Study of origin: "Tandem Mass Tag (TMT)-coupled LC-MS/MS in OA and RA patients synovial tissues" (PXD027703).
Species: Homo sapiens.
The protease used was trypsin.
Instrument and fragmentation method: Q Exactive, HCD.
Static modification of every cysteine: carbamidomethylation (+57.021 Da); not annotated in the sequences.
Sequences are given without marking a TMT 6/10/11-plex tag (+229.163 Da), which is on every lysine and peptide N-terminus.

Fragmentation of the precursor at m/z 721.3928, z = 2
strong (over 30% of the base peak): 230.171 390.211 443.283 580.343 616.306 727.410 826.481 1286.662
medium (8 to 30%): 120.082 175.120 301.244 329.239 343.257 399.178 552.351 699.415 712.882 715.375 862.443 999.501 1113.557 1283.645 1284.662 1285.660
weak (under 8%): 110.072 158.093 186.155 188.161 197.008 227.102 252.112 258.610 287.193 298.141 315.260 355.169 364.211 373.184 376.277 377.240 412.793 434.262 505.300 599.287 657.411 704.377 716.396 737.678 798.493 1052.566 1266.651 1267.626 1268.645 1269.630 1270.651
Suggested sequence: VNHFVPEAGSR
Confidence: 0.99
Formula: C61[13C]4H101N18[15N]O18; From protein: Collagen alpha-3(VI) chain (COL6A3, P12111); Taxon: Homo sapiens; Precursor neutral mass: 1440.771 Da; Order taken from the database: P6-E7, A8-S10
Fragment ions: 175.120 y1 +R, 390.211 y4 +AGS, 616.306 y6 +PE, 715.375 y7 +V, 862.443 y8 +F, 999.501 y9 +H, 1113.557 y10 +N, 329.239 b1 +V, 443.283 b2 +N, 580.343 b3 +H, 727.410 b4 +F, 826.481 b5 +V, 1052.566 b7 +PE, 158.093 y1-NH3, 373.184 y4-NH3, 301.244 a1, 552.351 a3, 699.415 a4, 712.882 parent-NH3 2+, 227.102 int(PE), 252.112 int(NH), 298.141 int(PEA), 399.178 int(NHF), 110.072 imm. H, 120.082 imm. F, 230.171 whole tag